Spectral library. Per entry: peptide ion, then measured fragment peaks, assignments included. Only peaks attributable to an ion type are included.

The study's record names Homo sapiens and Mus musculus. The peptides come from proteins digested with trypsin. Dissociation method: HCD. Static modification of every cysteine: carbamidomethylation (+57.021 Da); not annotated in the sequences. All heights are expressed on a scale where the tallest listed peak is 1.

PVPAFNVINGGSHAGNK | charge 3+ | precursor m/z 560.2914
1167.590 : 0.101 y(12), 1053.538 : 0.101 y(11), 954.473 : 0.440 y(10), 937.442 : 0.087 y(10)-NH3
841.392 : 0.620 y(9), 824.364 : 0.144 y(9)-NH3, 741.876 : 0.275 y(15)²⁺, 727.347 : 0.257 y(8)
725.397 : 0.088 b(7), 626.329 : 0.143 b(6), 529.276 : 0.350 int PAFNV, 494.920 : 0.102 y(15)³⁺
430.208 : 0.252 int PAFN, 389.218 : 0.085 y(4), 361.188 : 0.075 int FNV, 316.166 : 0.112 int PAF
262.119 : 0.104 int FN, 213.159 : 0.159 int VI, 197.128 : 0.389 b(2), 185.165 : 0.161 int VI-CO
169.133 : 1.000 a(2), 169.097 : 0.320 int PA, 147.113 : 0.211 y(1), 141.102 : 0.202 int PA-CO
130.086 : 0.090 y(1)-NH3, 129.102 : 0.286 y(1)-H2O, 120.081 : 0.247 imm(F), 110.071 : 0.202 imm(H)
Est. probability: 0.99